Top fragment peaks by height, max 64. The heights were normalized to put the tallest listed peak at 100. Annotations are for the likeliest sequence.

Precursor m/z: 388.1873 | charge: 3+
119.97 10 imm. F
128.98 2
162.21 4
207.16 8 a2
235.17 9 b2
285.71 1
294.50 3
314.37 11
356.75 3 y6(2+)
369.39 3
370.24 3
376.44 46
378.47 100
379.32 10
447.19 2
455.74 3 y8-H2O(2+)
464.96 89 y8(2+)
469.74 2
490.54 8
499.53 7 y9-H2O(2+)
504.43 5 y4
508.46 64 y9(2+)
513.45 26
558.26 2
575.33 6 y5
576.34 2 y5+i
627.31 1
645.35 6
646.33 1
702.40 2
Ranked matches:
1) FSSEHADLTR	very strong, 99%
Modified residues: none
Elemental formula: C49H75N15O18
Precursor mass error: -1.2 ppm
Bond coverage: 5 of 9
Protein: transketolase (HYQ45_005143, A0A8I3ATV5)
Species: Verticillium longisporum
Neutral mass: 1161.540 Da
Order not shown by the fragments: S3-E4, D7-R10

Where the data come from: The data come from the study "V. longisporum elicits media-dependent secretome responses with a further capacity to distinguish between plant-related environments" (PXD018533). Sample from Verticillium longisporum. Sample details: strain: Vl43; material: culture supernatant (exoproteome); medium: simulated xylem medium; time: 4 days in test medium after 4 days pre-culture. Proteins were proteolysed with trypsin. Fragmentation: CID; instrument: LTQ Orbitrap Velos. Expect fragment mass errors of up to 0.5 m/z.